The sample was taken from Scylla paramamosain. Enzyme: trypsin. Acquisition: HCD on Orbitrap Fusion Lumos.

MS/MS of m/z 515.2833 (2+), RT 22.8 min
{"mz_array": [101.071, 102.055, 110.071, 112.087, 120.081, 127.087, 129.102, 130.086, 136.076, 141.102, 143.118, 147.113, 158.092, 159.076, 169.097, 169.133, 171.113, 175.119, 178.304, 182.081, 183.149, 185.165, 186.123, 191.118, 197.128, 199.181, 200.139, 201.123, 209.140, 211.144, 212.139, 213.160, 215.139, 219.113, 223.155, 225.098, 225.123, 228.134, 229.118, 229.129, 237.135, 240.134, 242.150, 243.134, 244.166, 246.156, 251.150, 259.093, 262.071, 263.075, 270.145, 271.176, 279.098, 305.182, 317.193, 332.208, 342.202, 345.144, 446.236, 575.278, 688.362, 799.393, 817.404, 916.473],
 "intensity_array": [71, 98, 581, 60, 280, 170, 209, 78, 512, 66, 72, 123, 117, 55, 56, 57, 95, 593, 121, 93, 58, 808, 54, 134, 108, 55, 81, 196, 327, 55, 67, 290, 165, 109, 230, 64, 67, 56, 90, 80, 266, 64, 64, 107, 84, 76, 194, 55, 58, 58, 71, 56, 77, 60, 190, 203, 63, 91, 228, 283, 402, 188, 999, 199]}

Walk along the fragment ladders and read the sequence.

Precursor: m/z 515.2833; charge: 2+; neutral mass: 1028.552 Da.

y series, read from the C-terminus, beginning at water plus a proton (19.018):
y1 175.119: +156.101 = R
y2 246.156: +71.037 = A
y3 317.193: +71.037 = A
y4 446.236: +129.043 = E
y5 575.278: +129.042 = E
y6 688.362: +113.084 = L/I
y7 817.404: +129.042 = E
y8 916.473: +99.069 = V
From the last y ion up to MH+: 113.09 = L/I

The b-ion series, read from the N-terminus, with a start of 1.007 (one proton):
b2 213.160: +212.153 = a gap that could be L/I + V
b3 342.202: +129.042 = E

The matched sequence, LVELEEAAR, has a theoretical mass of 1028.550 Da. Caveat: nothing in these steps tells L from I.

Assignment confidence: 0.99
Peak assignments: [(102.055, "Imm-E"), (112.087, "Imm-R-NH3"), (158.092, "y1-NH3"), (175.119, "y1"), (185.165, "a2"), (201.123, "VE-CO internal"), (213.160, "b2"), (215.139, "EL-CO internal"), (225.123, "EL-H2O internal"), (229.118, "VE internal"), (229.129, "y2-NH3"), (243.134, "EL internal"), (246.156, "y2"), (259.093, "EE internal"), (317.193, "y3"), (342.202, "b3"), (446.236, "y4"), (575.278, "y5"), (688.362, "y6"), (799.393, "y7-H2O"), (817.404, "y7"), (916.473, "y8")]